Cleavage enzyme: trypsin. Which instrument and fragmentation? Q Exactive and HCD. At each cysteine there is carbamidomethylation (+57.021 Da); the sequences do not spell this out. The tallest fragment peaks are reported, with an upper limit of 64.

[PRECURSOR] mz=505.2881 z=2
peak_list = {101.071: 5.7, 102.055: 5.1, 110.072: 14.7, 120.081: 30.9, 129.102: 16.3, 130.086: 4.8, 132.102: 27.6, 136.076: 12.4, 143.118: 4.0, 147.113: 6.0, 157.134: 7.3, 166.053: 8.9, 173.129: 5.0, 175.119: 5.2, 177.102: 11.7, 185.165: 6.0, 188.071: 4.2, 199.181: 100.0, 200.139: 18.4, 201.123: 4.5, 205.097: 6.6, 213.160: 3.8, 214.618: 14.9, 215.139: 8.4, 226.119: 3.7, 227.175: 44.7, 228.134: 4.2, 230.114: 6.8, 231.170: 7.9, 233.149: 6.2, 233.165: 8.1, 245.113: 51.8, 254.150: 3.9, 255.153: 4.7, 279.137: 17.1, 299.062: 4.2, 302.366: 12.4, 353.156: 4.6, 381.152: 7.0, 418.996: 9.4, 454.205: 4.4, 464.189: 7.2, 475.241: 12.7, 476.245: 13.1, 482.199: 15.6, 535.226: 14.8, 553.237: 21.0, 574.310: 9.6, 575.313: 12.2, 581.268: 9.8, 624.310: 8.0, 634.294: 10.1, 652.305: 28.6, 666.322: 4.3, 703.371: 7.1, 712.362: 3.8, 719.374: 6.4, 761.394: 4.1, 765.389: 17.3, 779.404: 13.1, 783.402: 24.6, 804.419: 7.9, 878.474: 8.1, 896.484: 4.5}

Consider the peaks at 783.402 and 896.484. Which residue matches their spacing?
A difference of 113.082 is observed; it matches leucine or isoleucine (L/I), residue mass 113.084.

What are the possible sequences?
LLAGDHTAVL
Probability correct: 99%
Not ruled out: none

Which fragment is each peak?
y1 (132.102), y2 (231.170), y7 (712.362), y8 (783.402), y9 (896.484), b2 (227.175), b8 (779.404), b9 (878.474), y2-H2O (213.160), y8-H2O (765.389), b8-H2O (761.394), a2 (199.181), AGDH internal (381.152), imm(H) (110.072)

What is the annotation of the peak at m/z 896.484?
m/z 896.484 represents y9, namely the last 9 residues (LAGDHTAVL), charge 1+.

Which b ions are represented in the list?
b2, b8 and b9.

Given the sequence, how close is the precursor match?
The calculated m/z comes out at 505.2875, for an error of +1.2 ppm.

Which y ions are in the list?
y1, y2, y7, y8 and y9.